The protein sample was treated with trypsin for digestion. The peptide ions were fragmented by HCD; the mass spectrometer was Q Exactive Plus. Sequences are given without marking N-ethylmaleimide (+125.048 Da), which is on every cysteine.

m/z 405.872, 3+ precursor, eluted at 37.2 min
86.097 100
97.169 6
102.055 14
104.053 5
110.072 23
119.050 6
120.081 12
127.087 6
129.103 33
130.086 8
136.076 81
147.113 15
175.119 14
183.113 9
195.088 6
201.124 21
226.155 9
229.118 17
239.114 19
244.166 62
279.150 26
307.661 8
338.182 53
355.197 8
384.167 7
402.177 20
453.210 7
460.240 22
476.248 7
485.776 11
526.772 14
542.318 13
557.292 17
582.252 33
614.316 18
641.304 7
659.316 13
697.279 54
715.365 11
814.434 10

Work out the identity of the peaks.
y1 +K at 147.113 | y2 +P at 244.166 | y4 +SE at 460.240 | y5 +P at 557.292 | y5^2 at 279.150 | y6 +G at 614.316 | y6^2 at 307.661 | y7 +T at 715.365 | y8 +V at 814.434 | y9^2 +H at 476.248 | y10^2 +T at 526.772 | b3 +YTH at 402.177 | b6 +VTG at 659.316 | y1-18 at 129.103 | y1-17 at 130.086 | y2-18 at 226.155 | y3-18 at 355.197 | b3-18 at 384.167 | b6-18 at 641.304 | int(VT-18) at 183.113 | int(VT) at 201.124 | int(TH) at 239.114 | int(THV) at 338.182 | Imm-E at 102.055 | Imm-H at 110.072 | Imm-Y at 136.076

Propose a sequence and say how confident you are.
YTHVTGPSEPK
Confidence: confident, 99%

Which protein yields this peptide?
FI04003p (CG1371-RA, B9EQR0), residues 589 to 599; the same sequence is also encoded elsewhere (other genes: 2).

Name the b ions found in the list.
b3 and b6.

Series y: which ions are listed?
y1, y2, y4, y5, y6, y7, y8, y9 and y10.

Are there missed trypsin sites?
Missed sites: 0.